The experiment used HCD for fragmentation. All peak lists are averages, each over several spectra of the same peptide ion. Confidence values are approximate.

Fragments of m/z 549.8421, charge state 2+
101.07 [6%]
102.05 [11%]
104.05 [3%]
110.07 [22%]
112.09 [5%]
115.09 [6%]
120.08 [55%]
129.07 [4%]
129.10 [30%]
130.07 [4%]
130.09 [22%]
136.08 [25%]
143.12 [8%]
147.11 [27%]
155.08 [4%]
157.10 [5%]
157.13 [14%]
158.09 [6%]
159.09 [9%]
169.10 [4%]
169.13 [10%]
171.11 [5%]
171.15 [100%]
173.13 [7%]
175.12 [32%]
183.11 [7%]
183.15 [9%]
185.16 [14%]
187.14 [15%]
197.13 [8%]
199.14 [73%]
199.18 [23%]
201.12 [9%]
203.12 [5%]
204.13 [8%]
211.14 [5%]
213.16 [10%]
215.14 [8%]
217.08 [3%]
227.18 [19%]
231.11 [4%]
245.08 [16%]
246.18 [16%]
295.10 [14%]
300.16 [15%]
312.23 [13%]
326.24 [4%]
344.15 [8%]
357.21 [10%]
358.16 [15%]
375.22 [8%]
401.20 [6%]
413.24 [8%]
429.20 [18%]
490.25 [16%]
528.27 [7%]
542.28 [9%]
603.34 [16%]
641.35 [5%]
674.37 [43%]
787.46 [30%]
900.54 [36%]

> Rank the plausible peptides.
VVLLALDEVK
Estimated probability: 99%

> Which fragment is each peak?
147.11 -> y1, 246.18 -> y2, 375.22 -> y3, 490.25 -> y4, 603.34 -> y5, 674.37 -> y6, 787.46 -> y7, 900.54 -> y8, 199.14 -> b2, 312.23 -> b3, 129.10 -> y1-H2O, 130.09 -> y1-NH3, 357.21 -> y3-H2O, 171.15 -> a2, 185.16 -> internal-VL-CO, 199.18 -> internal-LL-CO, 213.16 -> internal-VL, 217.08 -> internal-DE-CO, 227.18 -> internal-LL, 245.08 -> internal-DE, 300.16 -> internal-ALD, 326.24 -> internal-VLL, 344.15 -> internal-DEV, 358.16 -> internal-LDE, 413.24 -> internal-LALD, 429.20 -> internal-ALDE, 102.05 -> imm E

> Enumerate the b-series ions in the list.
b2 and b3.

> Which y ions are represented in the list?
y1, y2, y3, y4, y5, y6, y7 and y8.

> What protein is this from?
Periplasmic chaperone PpiD (ppiD, P0ADY1), residues 567 to 576.